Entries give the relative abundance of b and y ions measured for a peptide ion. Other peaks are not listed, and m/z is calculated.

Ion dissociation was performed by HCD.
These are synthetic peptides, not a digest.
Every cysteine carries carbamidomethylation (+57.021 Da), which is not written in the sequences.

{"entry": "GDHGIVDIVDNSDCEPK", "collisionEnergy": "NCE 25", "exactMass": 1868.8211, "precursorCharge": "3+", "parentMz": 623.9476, "moz": [147.113, 187.108, 244.166, 310.115, 347.661, 367.136, 368.153, 373.208, 404.203, 425.174, 453.738, 480.220, 482.687, 511.251, 532.222, 533.239, 568.273, 579.289, 588.764, 611.789, 648.266, 669.302, 694.315, 735.298, 807.400, 813.839, 849.341, 906.468, 964.368, 1021.495, 1063.436, 1135.538, 1176.520, 1337.597], "relInt": [2, 1, 23, 1, 6, 2, 1, 2, 27, 4, 9, 6, 5, 5, 8, 9, 2, 10, 1, 6, 16, 1, 48, 23, 100, 1, 26, 18, 77, 7, 11, 1, 1, 1], "ann": ["y1", "y3++", "y2", "b3", "b7++", "b4", "y6++", "y3", "b8++", "y7++", "b9++", "b5", "y8++", "b10++", "y9++", "y4", "b11++", "b6", "y10++", "b12++", "y5", "b13++", "b7", "y6", "b8", "b15++", "y7", "b9", "y8", "b10", "y9", "b11", "y10", "b13"]}

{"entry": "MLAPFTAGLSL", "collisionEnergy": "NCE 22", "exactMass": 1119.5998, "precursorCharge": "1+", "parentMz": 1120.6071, "moz": [245.132, 316.169, 332.218, 413.222, 460.277, 560.290, 561.324, 661.338, 708.393, 732.375, 789.396, 805.445, 876.483, 902.480, 989.512], "relInt": [1, 2, 1, 1, 1, 5, 12, 18, 1, 35, 23, 100, 28, 84, 33], "ann": ["b2", "b3", "y3", "b4", "y5", "b5", "y6", "b6", "y7", "b7", "b8", "y8", "y9", "b9", "b10"]}

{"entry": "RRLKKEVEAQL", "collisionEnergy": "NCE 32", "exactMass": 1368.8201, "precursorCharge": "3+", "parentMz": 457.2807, "moz": [132.102, 157.108, 260.160, 313.210, 331.198, 341.745, 406.267, 455.801, 520.322, 529.316, 555.841, 619.870], "relInt": [27, 1, 2, 1, 1, 2, 7, 15, 70, 1, 100, 92], "ann": ["y1", "b2++", "y2", "b2", "y3", "b5++", "b6++", "b7++", "b8++", "y9++", "b9++", "b10++"]}

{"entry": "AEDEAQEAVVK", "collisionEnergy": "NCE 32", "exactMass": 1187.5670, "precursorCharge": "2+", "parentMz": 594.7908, "moz": [147.113, 201.087, 246.181, 316.114, 337.198, 345.250, 372.716, 416.287, 445.157, 494.751, 516.194, 545.329, 559.272, 644.252, 673.388, 744.425, 844.332, 873.468, 943.400, 988.495, 1117.537], "relInt": [32, 89, 27, 48, 1, 14, 2, 21, 13, 3, 5, 30, 3, 11, 39, 67, 5, 26, 3, 100, 3], "ann": ["y1", "b2", "y2", "b3", "y6++", "y3", "y7++", "y4", "b4", "y9++", "b5", "y5", "y10++", "b6", "y6", "y7", "b8", "y8", "b9", "y9", "y10"]}